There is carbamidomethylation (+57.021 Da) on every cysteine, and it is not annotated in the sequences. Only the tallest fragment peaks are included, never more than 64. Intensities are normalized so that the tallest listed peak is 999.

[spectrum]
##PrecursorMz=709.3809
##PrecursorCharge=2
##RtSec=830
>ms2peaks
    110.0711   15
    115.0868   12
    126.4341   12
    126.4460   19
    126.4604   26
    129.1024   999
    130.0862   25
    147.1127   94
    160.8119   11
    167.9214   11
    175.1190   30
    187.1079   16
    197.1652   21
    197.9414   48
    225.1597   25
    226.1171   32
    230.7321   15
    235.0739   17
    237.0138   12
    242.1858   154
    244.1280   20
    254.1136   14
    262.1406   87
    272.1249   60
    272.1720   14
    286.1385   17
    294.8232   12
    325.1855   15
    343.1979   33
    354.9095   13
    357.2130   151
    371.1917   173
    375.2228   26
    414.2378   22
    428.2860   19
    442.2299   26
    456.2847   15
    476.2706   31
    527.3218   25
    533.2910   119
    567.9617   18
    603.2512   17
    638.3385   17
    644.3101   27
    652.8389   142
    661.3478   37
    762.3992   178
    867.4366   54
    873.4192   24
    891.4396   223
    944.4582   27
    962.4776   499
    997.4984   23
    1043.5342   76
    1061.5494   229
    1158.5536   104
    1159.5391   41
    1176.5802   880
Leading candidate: IKDVAETQGTLDK
Estimated probability: 0.99
Also possible: -
Elemental formula: C60H104N16O23
Calculated monoisotopic mass: 1416.7460 Da
Error: +0.9 ppm
Backbone bonds with an ion: 12 of 12
Taxon: Sordaria macrospora
Observed mass: 1416.747 Da
Explained peaks: 129.1024 = y1-H2O+; 130.0862 = y1-NH3+; 147.1127 = y1+; 225.1597 = b2-NH3+; 242.1858 = b2+; 244.1280 = y2-H2O+; 262.1406 = y2+; 286.1385 = DVA internal; 343.1979 = KDV internal; 357.2130 = b3+; 375.2228 = y3+; 414.2378 = KDVA internal; 428.2860 = a4+; 456.2847 = b4+; 476.2706 = y4+; 527.3218 = b5+; 533.2910 = y5+; 652.8389 = y12++; 661.3478 = y6+; 762.3992 = y7+; 891.4396 = y8+; 944.4582 = y9-H2O+; 962.4776 = y9+; 1043.5342 = b10+; 1061.5494 = y10+; 1158.5536 = y11-H2O+; 1159.5391 = y11-NH3+; 1176.5802 = y11+

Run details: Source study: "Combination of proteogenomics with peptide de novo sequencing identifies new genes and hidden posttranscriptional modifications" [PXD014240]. Source organism: Sordaria macrospora. Conditions of this sample: strain: R19027 (wild type); genotype: wild type; genome: PRJNA391581; material: mycelium; time: 7 days; medium: BMM liquid medium; method: trypsin digestion, pH 8. Proteolysis: trypsin.